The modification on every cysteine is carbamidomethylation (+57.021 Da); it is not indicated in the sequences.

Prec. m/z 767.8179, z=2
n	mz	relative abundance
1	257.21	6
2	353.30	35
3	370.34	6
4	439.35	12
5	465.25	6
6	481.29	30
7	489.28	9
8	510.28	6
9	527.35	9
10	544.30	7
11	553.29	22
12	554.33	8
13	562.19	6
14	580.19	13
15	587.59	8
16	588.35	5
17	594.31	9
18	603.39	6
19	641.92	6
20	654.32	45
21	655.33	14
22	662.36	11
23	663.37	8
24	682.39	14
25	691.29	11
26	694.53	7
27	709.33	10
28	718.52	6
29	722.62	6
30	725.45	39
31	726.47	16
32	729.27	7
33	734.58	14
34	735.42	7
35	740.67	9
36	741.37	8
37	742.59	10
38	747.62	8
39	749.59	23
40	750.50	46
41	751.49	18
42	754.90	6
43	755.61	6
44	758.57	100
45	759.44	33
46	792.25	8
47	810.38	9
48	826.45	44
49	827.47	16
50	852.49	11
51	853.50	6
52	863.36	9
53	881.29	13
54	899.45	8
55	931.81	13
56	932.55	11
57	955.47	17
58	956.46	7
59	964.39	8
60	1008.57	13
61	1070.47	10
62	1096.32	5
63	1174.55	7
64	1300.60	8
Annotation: y3 +YTR at 439.35; y4 +N at 553.29; y5 +T at 654.32; y6 +A at 725.45; y7 +T at 826.45; y8 +E at 955.47; y9 +D at 1070.47; y11 +DD at 1300.60; y12(2+) +S at 694.53; b4 at 465.25; b5 +D at 580.19; b6 +E at 709.33; b7 +T at 810.38; b8 +A at 881.29; b10 +TN at 1096.32; y11-H2O(2+) at 641.92; b5-H2O at 562.19; b6-H2O at 691.29; b7-H2O at 792.25; b8-H2O at 863.36; b9-H2O at 964.39; p-H2O(2+) at 758.57; y4 13C at 554.33; y5 13C at 655.33; y6 13C at 726.47; y7 13C at 827.47; y8 13C at 956.46
Plausible peptides: {"FSDDDETATNYTR": "secure"}
Elemental formula: C63H91N17O28 | Theoretical neutral mass: 1533.6219 Da | Share of listed intensity explained: 51% | Order taken from the database: Y11-R13

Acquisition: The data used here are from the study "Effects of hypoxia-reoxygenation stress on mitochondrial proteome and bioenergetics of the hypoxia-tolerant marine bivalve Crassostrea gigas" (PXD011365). Organism of origin: Magallana gigas. Conditions of this sample: material: gill mitochondria; extract: phosphoprotein-enriched mitochondrial proteins. Proteins were subjected to digestion with trypsin. MS2 resolution: low (0.5 m/z tolerance).